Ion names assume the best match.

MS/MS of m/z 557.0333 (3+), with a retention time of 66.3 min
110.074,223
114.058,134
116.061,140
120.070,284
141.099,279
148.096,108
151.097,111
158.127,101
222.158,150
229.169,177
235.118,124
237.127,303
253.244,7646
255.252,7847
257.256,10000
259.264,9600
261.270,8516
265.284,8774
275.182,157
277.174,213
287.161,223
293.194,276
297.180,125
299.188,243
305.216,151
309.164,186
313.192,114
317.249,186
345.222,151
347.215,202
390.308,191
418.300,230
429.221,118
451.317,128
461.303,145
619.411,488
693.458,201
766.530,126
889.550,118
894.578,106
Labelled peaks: whole tag 305.216, a1 390.308, b1 418.300, y1 451.317, y3 619.411
Interpretation: (+304.21)-IK(+304.21)AEPAK(+304.21)
P(correct): 0.85
Alternative assignments: anything else [0.15]
Molecular formula: C58[13C]21H136N12[15N]6O19
Calculated mass: 1668.0756 Da
Backbone bonds with an ion: 3 of 6
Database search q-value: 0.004

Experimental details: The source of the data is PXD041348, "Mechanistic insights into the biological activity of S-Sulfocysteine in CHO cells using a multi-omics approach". The sample was obtained from Cricetulus griseus. The proteins had been digested by trypsin. Instrument used: timsTOF Pro.